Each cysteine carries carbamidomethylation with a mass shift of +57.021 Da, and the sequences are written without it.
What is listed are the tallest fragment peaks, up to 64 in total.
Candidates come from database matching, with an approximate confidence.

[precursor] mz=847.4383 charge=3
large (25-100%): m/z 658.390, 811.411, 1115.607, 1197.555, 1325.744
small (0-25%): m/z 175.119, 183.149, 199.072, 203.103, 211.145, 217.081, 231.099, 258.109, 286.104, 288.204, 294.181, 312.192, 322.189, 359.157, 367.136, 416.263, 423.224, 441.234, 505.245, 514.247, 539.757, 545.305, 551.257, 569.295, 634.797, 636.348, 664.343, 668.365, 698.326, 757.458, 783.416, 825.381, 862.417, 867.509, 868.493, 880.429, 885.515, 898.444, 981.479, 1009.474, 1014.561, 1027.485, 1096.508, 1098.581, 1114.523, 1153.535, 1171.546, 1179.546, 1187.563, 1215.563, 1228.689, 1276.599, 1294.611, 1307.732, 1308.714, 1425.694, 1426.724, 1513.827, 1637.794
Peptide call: IAHGGDLFSESTPITEQVIEQIR
Conf.: 99%
Chemical formula: C111H178N30O38; Mass error: +0.5 ppm; Share of listed intensity explained: 93%; Bonds covered: 18 of 22; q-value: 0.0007; Observed mass: 2539.293 Da
Peaks accounted for:
| m/z | ion |
|---|---|
| 175.119 | y1+ |
| 183.149 | internal-PI-CO |
| 199.072 | internal-SE-H2O |
| 203.103 | internal-TE-CO |
| 211.145 | internal-PI |
| 217.081 | internal-SE |
| 231.099 | internal-TE |
| 258.109 | internal-EQ |
| 288.204 | y2+ |
| 294.181 | internal-TPI-H2O |
| 312.192 | internal-TPI |
| 322.189 | b3+ |
| 359.157 | internal-TEQ |
| 367.136 | internal-HGGD |
| 416.263 | y3+ |
| 441.234 | internal-PITE |
| 505.245 | b10-H2O++ |
| 514.247 | b10++ |
| 545.305 | y4+ |
| 551.257 | b6+ |
| 569.295 | internal-PITEQ |
| 636.348 | a7+ |
| 658.390 | y5+ |
| 664.343 | b7+ |
| 668.365 | internal-PITEQV |
| 757.458 | y6+ |
| 783.416 | a8+ |
| 811.411 | b8+ |
| 867.509 | y7-H2O+ |
| 868.493 | y7-NH3+ |
| 880.429 | b9-H2O+ |
| 885.515 | y7+ |
| 898.444 | b9+ |
| 1009.474 | b10-H2O+ |
| 1014.561 | y8+ |
| 1027.485 | b10+ |
| 1096.508 | b11-H2O+ |
| 1098.581 | y9-NH3+ |
| 1114.523 | b11+ |
| 1115.607 | y9+ |
| 1187.563 | a12+ |
| 1197.555 | b12-H2O+ |
| 1215.563 | b12+ |
| 1228.689 | y10+ |
| 1294.611 | b13-H2O+ |
| 1307.732 | y11-H2O+ |
| 1308.714 | y11-NH3+ |
| 1325.744 | y11+ |
| 1425.694 | b14+ |
| 1513.827 | y13+ |
| 1637.794 | b16-H2O+ |

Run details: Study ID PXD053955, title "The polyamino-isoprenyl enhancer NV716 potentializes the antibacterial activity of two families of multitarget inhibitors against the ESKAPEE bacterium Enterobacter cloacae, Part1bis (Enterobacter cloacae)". The origin of the sample is Enterobacter cloacae. The sample: strain: ATCC 23355; material: cell lysate; extract: streptavidin enrichment of click-labelled proteins. Enzyme used for proteolysis: trypsin. Instrument used: Q Exactive Plus. The peak lists were processed by MaxQuant, which moves fragments of known charge to their 1+ m/z.